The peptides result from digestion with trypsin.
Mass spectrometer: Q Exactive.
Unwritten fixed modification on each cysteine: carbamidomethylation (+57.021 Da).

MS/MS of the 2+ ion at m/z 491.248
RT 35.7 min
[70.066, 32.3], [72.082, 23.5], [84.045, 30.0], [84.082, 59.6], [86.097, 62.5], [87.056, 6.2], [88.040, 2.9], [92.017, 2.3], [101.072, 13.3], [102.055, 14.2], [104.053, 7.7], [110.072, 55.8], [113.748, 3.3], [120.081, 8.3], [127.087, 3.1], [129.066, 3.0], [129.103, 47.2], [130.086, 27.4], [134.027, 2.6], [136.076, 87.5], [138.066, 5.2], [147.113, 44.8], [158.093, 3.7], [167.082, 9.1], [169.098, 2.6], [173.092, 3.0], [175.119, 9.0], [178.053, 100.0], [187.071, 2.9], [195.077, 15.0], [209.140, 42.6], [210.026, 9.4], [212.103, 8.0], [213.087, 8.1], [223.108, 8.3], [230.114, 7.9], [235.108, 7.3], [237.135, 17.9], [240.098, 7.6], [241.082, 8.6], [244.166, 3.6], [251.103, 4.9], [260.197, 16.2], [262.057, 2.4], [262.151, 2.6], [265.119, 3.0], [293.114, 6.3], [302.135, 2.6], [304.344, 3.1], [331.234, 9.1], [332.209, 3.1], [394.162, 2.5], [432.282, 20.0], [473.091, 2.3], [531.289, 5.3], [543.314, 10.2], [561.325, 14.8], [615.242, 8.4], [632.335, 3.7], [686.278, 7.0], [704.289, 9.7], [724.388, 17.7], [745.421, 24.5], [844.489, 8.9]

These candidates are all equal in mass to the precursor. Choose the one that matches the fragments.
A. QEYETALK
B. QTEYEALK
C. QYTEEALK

QEYETALK (A).

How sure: 99%
Ion assignments:
* 84.045 = E-H2O immonium
* 84.082 = K-NH3 immonium
* 86.097 = L/I immonium
* 101.072 = a1
* 102.055 = E immonium
* 129.103 = y1-H2O
* 130.086 = y1-NH3
* 136.076 = Y immonium
* 147.113 = y1
* 230.114 = a2
* 240.098 = b2-H2O
* 241.082 = b2-NH3
* 260.197 = y2
* 302.135 = int. ETA
* 331.234 = y3
* 394.162 = int. YET
* 432.282 = y4
* 543.314 = y5-H2O
* 561.325 = y5
* 704.289 = b6-H2O
* 724.388 = y6
Likely co-fragmented peptide: HVLTGLGER (2+, m/z 491.28): y1 175.119, b2 237.135, y5 531.289, y6 632.335, y7 745.421, y8 844.489